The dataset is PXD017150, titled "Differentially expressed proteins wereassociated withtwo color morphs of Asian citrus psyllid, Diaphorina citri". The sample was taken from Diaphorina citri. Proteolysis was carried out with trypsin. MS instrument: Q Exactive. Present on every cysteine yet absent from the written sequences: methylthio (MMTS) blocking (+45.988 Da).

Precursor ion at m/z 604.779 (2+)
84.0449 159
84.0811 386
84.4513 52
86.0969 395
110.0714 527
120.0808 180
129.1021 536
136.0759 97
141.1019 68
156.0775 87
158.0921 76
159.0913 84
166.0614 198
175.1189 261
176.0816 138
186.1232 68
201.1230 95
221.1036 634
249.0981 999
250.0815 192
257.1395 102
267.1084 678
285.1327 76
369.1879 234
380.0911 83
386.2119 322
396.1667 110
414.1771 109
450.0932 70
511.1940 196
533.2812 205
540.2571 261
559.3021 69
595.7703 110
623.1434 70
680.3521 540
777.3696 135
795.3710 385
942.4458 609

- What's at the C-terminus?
  That is arginine (R).

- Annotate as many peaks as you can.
  175.1189 is y1, 386.2119 is y3, 533.2812 is y4, 680.3521 is y5, 795.3710 is y6, 942.4458 is y7, 540.2571 is y8^2, 267.1084 is b2, 414.1771 is b3, 158.0921 is y1-17, 369.1879 is y3-17, 777.3696 is y6-18, 249.0981 is b2-18, 396.1667 is b3-18, 511.1940 is b4-18, 595.7703 is precursor-18^2, 257.1395 is HF-28 internal, 285.1327 is HF internal, 84.0449 is imm. E-18, 110.0714 is imm. H, 120.0808 is imm. F

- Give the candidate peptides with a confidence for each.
  EHFDFFPNR
ID confidence: 99%

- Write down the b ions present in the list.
  b2 and b3.

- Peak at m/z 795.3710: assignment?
  m/z 795.3710 represents y6, namely the last 6 residues (DFFPNR), charge 1+.